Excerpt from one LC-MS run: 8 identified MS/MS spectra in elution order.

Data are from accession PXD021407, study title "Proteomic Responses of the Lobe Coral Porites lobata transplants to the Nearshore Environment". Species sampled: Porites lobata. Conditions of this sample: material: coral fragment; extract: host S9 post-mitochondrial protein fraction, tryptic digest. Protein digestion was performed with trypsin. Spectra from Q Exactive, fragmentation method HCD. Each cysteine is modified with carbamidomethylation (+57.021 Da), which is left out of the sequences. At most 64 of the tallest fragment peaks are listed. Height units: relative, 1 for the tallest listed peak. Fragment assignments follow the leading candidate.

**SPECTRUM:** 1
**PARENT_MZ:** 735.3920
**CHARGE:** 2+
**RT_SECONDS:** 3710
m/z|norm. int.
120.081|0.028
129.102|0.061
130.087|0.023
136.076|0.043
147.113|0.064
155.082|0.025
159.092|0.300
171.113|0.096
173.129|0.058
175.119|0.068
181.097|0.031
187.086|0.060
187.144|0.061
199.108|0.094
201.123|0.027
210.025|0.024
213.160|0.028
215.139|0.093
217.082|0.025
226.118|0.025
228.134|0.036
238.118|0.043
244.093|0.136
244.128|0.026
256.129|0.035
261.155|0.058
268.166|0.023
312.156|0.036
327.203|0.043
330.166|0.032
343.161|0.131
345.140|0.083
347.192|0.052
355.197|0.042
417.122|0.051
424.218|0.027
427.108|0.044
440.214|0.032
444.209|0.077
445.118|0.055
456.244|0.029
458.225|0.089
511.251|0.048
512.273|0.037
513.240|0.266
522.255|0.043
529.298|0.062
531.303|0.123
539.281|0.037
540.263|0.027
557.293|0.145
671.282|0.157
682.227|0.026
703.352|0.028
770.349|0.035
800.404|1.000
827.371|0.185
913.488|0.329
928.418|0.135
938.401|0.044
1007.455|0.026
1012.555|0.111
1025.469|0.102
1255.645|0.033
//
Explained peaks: 175.119 [y1 +R] | 531.303 [y4 +VAW] | 703.352 [y6 +GD] | 800.404 [y7 +P] | 913.488 [y8 +I] | 1012.555 [y9 +V] | 1255.645 [y11 +DQ] | 215.139 [b2 +LT] | 330.166 [b3 +D] | 458.225 [b4 +Q] | 557.293 [b5 +V] | 312.156 [b3-H2O] | 440.214 [b4-H2O] | 539.281 [b5-H2O] | 540.263 [b5-NH3] | 187.144 [a2] | 529.298 [a5] | 155.082 [internal PG] | 171.113 [internal VA] | 213.160 [internal VI] | 217.082 [internal TD] | 228.134 [internal QV] | 244.093 [internal DQ] | 268.166 [internal IPG] | 343.161 [internal DQV] | 345.140 [internal TDQ] | 444.209 [internal TDQV] | 456.244 [internal DQVI] | 159.092 [Imm-W]
Rank 1: LTDQVIPGDVAWR
Estimated confidence: high, 99%
Intensity explained: 61%
Source protein: Alanine--tRNA ligase (PLOB_00031573, A0ABN8P182)
Residues: 432-444

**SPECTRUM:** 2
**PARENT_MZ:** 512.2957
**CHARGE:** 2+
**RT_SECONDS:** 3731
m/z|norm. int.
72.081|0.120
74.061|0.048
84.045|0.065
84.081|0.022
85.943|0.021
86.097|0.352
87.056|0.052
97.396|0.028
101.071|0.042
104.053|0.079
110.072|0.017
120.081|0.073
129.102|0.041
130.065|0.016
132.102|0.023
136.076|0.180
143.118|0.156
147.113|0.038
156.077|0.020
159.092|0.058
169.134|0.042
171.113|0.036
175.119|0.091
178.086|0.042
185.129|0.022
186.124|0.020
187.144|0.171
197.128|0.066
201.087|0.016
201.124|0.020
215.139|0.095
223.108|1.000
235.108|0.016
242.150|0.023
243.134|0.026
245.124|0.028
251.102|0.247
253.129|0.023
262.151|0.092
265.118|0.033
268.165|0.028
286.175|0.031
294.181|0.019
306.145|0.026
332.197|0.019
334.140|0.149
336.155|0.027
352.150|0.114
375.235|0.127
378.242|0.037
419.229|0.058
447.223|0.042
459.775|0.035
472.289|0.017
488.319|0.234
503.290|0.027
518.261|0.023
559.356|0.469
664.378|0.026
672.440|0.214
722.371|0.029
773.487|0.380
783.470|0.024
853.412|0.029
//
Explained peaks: 175.119 [y1 +R] | 262.151 [y2 +S] | 375.235 [y3 +L] | 488.319 [y4 +L] | 559.356 [y5 +A] | 672.440 [y6 +L] | 773.487 [y7 +T] | 251.102 [b2 +SY] | 352.150 [b3 +T] | 245.124 [y2-NH3] | 378.242 [y7-H2O(2+)] | 459.775 [y8-H2O(2+)] | 334.140 [b3-H2O] | 447.223 [b4-H2O] | 518.261 [b5-H2O] | 223.108 [a2] | 503.290 [p-H2O(2+)] | 185.129 [internal LA] | 187.144 [internal TL-CO] | 197.128 [internal TL-H2O] | 201.124 [internal LS] | 215.139 [internal TL] | 265.118 [internal YT] | 268.165 [internal TLA-H2O] | 286.175 [internal TLA] | 74.061 [Imm-T] | 86.097 [Imm-L/I] | 136.076 [Imm-Y]
Rank 1: SYTLALLSR
Estimated confidence: high, 99%
Intensity explained: 76%
Source protein: Plastin-3 (PLOB_00006418, A0ABN8N8U2)
Residues: 1050-1058

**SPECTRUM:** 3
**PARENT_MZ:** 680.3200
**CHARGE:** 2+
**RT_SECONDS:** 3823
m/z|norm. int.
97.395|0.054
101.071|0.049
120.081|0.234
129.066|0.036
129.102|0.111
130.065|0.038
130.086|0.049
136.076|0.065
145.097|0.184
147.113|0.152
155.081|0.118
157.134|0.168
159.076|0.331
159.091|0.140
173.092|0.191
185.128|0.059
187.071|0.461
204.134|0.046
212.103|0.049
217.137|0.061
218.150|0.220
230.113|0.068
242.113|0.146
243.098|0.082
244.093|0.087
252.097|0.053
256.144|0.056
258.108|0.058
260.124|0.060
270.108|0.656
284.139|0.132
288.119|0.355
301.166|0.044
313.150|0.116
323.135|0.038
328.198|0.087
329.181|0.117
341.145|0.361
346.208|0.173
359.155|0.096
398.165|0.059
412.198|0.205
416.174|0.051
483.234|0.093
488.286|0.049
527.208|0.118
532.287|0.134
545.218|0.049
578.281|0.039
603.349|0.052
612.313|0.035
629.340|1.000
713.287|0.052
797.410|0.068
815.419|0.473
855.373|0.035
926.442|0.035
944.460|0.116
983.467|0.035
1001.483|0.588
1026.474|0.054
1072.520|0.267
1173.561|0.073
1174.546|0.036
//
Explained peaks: 147.113 [y1 +K] | 218.150 [y2 +A] | 346.208 [y3 +Q] | 532.287 [y4 +W] | 629.340 [y5 +P] | 815.419 [y6 +W] | 944.460 [y7 +E] | 1001.483 [y8 +G] | 1072.520 [y9 +A] | 1173.561 [y10 +T] | 187.071 [b2 +DA] | 288.119 [b3 +T] | 359.155 [b4 +A] | 416.174 [b5 +G] | 545.218 [b6 +E] | 129.102 [y1-H2O] | 130.086 [y1-NH3] | 328.198 [y3-H2O] | 329.181 [y3-NH3] | 612.313 [y5-NH3] | 983.467 [y8-H2O] | 578.281 [y10-H2O(2+)] | 270.108 [b3-H2O] | 341.145 [b4-H2O] | 398.165 [b5-H2O] | 527.208 [b6-H2O] | 713.287 [b7-H2O] | 159.076 [a2] | 260.124 [a3] | 129.066 [internal AG] | 145.097 [internal AT-CO] | 155.081 [internal AT-H2O] | 173.092 [internal AT] | 212.103 [internal TAG-H2O] | 230.113 [internal TAG] | 256.144 [internal WP-CO] | 258.108 [internal AGE] | 284.139 [internal WP] | 412.198 [internal PWQ] | 483.234 [internal PWQA] | 101.071 [Imm-Q] | 159.091 [Imm-W]
Rank 1: DATAGEWPWQAK
Estimated confidence: high, 99%
Intensity explained: 83%
Source protein: Peptidase S1 domain-containing protein (PLOB_00016571, A0ABN8MUU0)
Residues: 69-80

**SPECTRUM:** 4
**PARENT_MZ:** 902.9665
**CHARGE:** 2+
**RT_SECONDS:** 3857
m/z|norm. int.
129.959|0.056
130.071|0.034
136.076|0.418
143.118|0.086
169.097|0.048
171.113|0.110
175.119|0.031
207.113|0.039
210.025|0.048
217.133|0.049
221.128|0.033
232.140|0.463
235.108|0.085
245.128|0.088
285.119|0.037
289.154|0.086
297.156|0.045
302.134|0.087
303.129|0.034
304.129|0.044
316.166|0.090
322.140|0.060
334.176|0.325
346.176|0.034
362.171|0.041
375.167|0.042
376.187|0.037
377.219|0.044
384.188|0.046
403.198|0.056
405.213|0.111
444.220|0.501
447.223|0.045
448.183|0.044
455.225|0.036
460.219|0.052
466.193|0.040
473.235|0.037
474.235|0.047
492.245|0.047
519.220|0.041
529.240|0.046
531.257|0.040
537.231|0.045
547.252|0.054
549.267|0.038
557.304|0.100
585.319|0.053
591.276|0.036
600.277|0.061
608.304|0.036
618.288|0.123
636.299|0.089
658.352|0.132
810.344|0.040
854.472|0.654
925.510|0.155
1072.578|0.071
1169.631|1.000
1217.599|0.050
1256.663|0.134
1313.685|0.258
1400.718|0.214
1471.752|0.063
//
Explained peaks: 175.119 [y1 +R] | 232.140 [y2 +G] | 444.220 [y4 +PD] | 557.304 [y5 +L] | 658.352 [y6 +T] | 854.472 [y8 +PV] | 925.510 [y9 +A] | 1072.578 [y10 +F] | 1169.631 [y11 +P] | 585.319 [y11(2+)] | 1256.663 [y12 +S] | 1313.685 [y13 +G] | 1400.718 [y14 +S] | 1471.752 [y15 +A] | 171.113 [b2 +AV] | 334.176 [b3 +Y] | 405.213 [b4 +A] | 492.245 [b5 +S] | 549.267 [b6 +G] | 636.299 [b7 +S] | 316.166 [b3-H2O] | 474.235 [b5-H2O] | 531.257 [b6-H2O] | 618.288 [b7-H2O] | 143.118 [a2] | 377.219 [a4] | 608.304 [a7] | 169.097 [internal AP] | 207.113 [internal YA-CO] | 217.133 [internal PF-CO] | 235.108 [internal YA] | 245.128 [internal PF] | 303.129 [internal ASGS] | 304.129 [internal YAS-H2O] | 322.140 [internal YAS] | 403.198 [internal SPFA] | 136.076 [Imm-Y]
Rank 1: AVYASGSPFAPVTLPDGR
Estimated confidence: high, 99%
Intensity explained: 83%
Source protein: Malic enzyme (PLOB_00049189, A0ABN8Q0Q1)
Residues: 469-486

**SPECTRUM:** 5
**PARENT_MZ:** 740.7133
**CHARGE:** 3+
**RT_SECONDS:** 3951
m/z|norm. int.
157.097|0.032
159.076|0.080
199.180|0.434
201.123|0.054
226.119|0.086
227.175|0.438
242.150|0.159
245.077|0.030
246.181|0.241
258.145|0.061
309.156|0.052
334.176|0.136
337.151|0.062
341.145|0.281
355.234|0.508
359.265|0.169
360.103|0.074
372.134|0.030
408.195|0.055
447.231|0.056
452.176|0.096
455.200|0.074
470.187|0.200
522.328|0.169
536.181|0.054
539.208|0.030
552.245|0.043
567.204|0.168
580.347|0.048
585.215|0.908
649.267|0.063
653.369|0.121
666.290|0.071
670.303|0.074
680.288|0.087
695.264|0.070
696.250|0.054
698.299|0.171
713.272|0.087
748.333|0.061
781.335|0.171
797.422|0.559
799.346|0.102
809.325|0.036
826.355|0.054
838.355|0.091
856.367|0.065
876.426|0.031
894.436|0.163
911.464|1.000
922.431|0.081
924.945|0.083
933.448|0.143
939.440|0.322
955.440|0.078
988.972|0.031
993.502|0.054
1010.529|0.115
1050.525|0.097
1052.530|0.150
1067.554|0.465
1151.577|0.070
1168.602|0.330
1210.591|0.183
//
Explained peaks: 246.181 [y2 +VK] | 359.265 [y3 +L] | 522.328 [y4 +Y] | 653.369 [y5 +M] | 797.422 [y7 +GS] | 911.464 [y8 +N] | 1010.529 [y9 +V] | 1067.554 [y10 +G] | 1168.602 [y11 +T] | 933.448 [y18(2+)] | 227.175 [b2 +IL] | 355.234 [b3 +Q] | 580.347 [b6 +PGA] | 939.440 [b9 +DED] | 1052.530 [b10 +I] | 1210.591 [b12 +TG] | 894.436 [y8-NH3] | 447.231 [y8-H2O(2+)] | 993.502 [y9-NH3] | 1050.525 [y10-NH3] | 1151.577 [y11-NH3] | 924.945 [y18-NH3(2+)] | 988.972 [y19-NH3(2+)] | 199.180 [a2] | 157.097 [internal GV] | 159.076 [internal TG] | 226.119 [internal QP] | 242.150 [internal LQ] | 245.077 [internal DE] | 258.145 [internal TGV] | 341.145 [internal PGAD] | 360.103 [internal DED] | 408.195 [internal MYL] | 470.187 [internal PGADE] | 585.215 [internal PGADED]
Rank 1: ILQPGADEDITGVNGSMYLVK
Estimated confidence: high, 99%
Intensity explained: 78%
Source protein: Beta/gamma crystallin 'Greek key' domain-containing protein (PLOB_00038349, A0ABN8P776)
Residues: 62-82

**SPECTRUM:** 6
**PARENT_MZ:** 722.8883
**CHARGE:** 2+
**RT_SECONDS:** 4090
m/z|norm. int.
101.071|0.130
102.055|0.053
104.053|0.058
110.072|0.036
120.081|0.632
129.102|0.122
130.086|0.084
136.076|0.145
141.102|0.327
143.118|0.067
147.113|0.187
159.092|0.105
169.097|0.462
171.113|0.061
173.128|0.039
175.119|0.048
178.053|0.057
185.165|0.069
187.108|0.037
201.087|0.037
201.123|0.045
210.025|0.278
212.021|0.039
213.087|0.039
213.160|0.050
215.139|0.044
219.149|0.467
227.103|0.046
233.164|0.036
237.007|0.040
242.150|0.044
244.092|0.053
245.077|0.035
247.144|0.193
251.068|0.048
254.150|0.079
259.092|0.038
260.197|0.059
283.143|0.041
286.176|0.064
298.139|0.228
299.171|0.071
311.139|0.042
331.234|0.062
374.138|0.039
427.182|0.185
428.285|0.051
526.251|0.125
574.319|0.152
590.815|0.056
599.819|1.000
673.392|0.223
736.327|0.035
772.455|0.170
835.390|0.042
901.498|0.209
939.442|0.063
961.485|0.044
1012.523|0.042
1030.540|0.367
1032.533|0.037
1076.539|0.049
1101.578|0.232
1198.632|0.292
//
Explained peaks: 147.113 [y1 +K] | 260.197 [y2 +I] | 331.234 [y3 +A] | 574.319 [y5 +NE] | 673.392 [y6 +V] | 772.455 [y7 +V] | 901.498 [y8 +E] | 1030.540 [y9 +E] | 1101.578 [y10 +A] | 1198.632 [y11 +P] | 599.819 [y11(2+)] | 247.144 [b2 +VF] | 129.102 [y1-H2O] | 130.086 [y1-NH3] | 1012.523 [y9-H2O] | 590.815 [y11-H2O(2+)] | 219.149 [a2] | 141.102 [internal PA-CO] | 169.097 [internal PA] | 201.087 [internal AE] | 244.092 [internal NE] | 259.092 [internal EE] | 298.139 [internal PAE] | 427.182 [internal PAEE] | 526.251 [internal PAEEV] | 102.055 [Imm-E] | 120.081 [Imm-F]
Rank 1: VFPAEEVVNEAIK
Estimated confidence: high, 99%
Intensity explained: 73%
Source protein: enoyl-CoA hydratase (PLOB_00043426, A0ABN8PKG0)
Residues: 216-228

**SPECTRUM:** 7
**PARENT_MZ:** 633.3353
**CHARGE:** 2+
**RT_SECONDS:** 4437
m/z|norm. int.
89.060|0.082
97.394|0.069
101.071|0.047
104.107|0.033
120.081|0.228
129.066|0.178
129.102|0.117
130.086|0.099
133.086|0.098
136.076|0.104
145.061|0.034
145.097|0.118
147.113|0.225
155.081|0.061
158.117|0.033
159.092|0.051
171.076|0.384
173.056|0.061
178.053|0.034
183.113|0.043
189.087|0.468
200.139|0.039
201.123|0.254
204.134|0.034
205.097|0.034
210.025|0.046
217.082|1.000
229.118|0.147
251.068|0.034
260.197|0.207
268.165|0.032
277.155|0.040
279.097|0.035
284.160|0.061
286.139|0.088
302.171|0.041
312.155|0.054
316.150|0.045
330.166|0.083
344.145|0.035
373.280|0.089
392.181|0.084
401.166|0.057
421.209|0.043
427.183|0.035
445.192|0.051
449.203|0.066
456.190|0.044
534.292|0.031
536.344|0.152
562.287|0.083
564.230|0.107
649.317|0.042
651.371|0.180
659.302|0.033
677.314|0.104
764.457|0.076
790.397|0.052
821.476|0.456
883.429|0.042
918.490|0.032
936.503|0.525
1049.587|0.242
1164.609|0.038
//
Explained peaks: 147.113 [y1 +K] | 260.197 [y2 +L] | 373.280 [y3 +I] | 536.344 [y4 +Y] | 651.371 [y5 +D] | 764.457 [y6 +L] | 821.476 [y7 +G] | 936.503 [y8 +D] | 1049.587 [y9 +L] | 1164.609 [y10 +D] | 217.082 [b2 +TD] | 330.166 [b3 +L] | 445.192 [b4 +D] | 129.102 [y1-H2O] | 130.086 [y1-NH3] | 918.490 [y8-H2O] | 312.155 [b3-H2O] | 427.183 [b4-H2O] | 189.087 [a2] | 302.171 [a3] | 145.061 [internal DG-CO] | 173.056 [internal DG] | 201.123 [internal DL-CO] | 229.118 [internal DL] | 277.155 [internal YI] | 279.097 [internal DY] | 286.139 [internal LDG] | 344.145 [internal DLD] | 392.181 [internal LDY] | 401.166 [internal DLDG] | 449.203 [internal GLDY] | 136.076 [Imm-Y]
Rank 1: TDLDGLDYILK
Estimated confidence: high, 99%
Intensity explained: 69%
Source protein: GB1/RHD3-type G domain-containing protein (PLOB_00006634, A0ABN8NDN4)
Residues: 154-164

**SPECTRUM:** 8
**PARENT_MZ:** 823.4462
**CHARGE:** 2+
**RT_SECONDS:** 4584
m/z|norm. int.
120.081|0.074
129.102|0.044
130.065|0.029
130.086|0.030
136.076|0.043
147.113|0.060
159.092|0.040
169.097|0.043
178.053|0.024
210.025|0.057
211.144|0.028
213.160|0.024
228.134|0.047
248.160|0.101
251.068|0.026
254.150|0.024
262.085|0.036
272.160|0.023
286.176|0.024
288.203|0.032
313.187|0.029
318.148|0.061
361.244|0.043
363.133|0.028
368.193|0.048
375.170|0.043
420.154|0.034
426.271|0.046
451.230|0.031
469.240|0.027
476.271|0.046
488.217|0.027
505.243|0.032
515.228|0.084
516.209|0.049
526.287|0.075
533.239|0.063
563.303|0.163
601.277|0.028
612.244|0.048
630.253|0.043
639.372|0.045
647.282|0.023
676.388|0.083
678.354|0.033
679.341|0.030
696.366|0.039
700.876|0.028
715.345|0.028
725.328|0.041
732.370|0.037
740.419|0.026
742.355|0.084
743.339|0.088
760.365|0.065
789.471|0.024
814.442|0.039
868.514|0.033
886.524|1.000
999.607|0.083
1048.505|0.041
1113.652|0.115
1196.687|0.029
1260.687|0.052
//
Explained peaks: 147.113 [y1 +K] | 248.160 [y2 +T] | 361.244 [y3 +I] | 476.271 [y4 +D] | 563.303 [y5 +S] | 676.388 [y6 +L] | 789.471 [y7 +L] | 886.524 [y8 +P] | 999.607 [y9 +I] | 1113.652 [y10 +N] | 1260.687 [y11 +M[+15.9949]] | 228.134 [b3 +GGL] | 533.239 [b6 +GTM[+15.9949]] | 647.282 [b7 +N] | 760.365 [b8 +I] | 129.102 [y1-H2O] | 130.086 [y1-NH3] | 868.514 [y8-H2O] | 1196.687 [y11-CH4SO] | 700.876 [y13-H2O(2+)] | 368.193 [b5-H2O] | 469.240 [b6-CH4SO] | 515.228 [b6-H2O] | 630.253 [b7-NH3] | 696.366 [b8-CH4SO] | 742.355 [b8-H2O] | 743.339 [b8-NH3] | 505.243 [a6] | 732.370 [a8] | 814.442 [p-H2O(2+)] | 211.144 [internal IP] | 254.150 [internal LGT-H2O] | 262.085 [internal M[+15.9949]N] | 272.160 [internal LGT] | 363.133 [internal TM[+15.9949]N] | 375.170 [internal M[+15.9949]NI] | 420.154 [internal GTM[+15.9949]N] | 526.287 [internal PLLSD] | 639.372 [internal PLLSDI]
Rank 1: GGLGTM[+15.9949]NIPLLSDITK
Estimated confidence: high, 99%
Intensity explained: 76%
Source protein: Phosphoinositide phospholipase C (PLOB_00037742, A0ABN8P9Y7)
Residues: 916-931